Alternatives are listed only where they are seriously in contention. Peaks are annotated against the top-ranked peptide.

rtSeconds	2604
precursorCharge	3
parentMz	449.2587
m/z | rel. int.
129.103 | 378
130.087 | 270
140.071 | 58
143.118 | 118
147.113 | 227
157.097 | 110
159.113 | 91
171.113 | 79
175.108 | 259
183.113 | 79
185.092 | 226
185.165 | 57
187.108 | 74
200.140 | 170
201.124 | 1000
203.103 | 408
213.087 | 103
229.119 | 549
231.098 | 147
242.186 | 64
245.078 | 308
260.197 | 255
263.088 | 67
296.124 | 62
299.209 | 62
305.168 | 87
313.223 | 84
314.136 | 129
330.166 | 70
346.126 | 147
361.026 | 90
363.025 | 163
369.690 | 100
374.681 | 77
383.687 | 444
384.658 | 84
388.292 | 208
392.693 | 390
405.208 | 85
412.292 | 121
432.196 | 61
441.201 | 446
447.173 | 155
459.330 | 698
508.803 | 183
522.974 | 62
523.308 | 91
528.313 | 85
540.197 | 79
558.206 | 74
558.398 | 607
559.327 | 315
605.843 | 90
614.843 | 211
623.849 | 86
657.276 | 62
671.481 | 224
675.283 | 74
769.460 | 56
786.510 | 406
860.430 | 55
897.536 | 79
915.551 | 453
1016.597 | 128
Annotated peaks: 147.113 = y1 | 260.197 = y2 | 388.292 = y3 | 459.330 = y4 | 558.398 = y5 | 671.481 = y6 | 786.510 = y7 | 915.551 = y8 | 1016.597 = y9 | 508.803 = y9 2+ | 559.327 = y10 2+ | 623.849 = y11 2+ | 229.119 = b2 | 330.166 = b3 | 675.283 = b6 | 129.103 = y1-H2O | 130.087 = y1-NH3 | 242.186 = y2-H2O | 897.536 = y8-H2O | 614.843 = y11-H2O 2+ | 657.276 = b6-H2O | 201.124 = a2 | 143.118 = internal VA-CO | 171.113 = internal VA | 175.108 = internal TT-CO | 185.092 = internal TT-H2O | 200.140 = internal AK | 203.103 = internal TT | 213.087 = internal ET-H2O | 231.098 = internal ET | 245.078 = internal ED | 299.209 = internal VAK | 313.223 = internal AKL | 346.126 = internal TED | 412.292 = internal LVAK | 447.173 = internal TTED
Best candidate: VETTEDLVAKLK (confident, 99%)
PTMs: none
Precursor mass error: +3.1 ppm
Share of listed intensity explained: 73%
Protein match: Electron transfer flavoprotein subunit beta (ETFB, P38117)
Location: 239-250
Measured neutral mass: 1344.754 Da
Order not shown by the fragments: none

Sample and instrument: The sample analysed here came from Homo sapiens. Enzyme: trypsin. Fragmentation technique: HCD.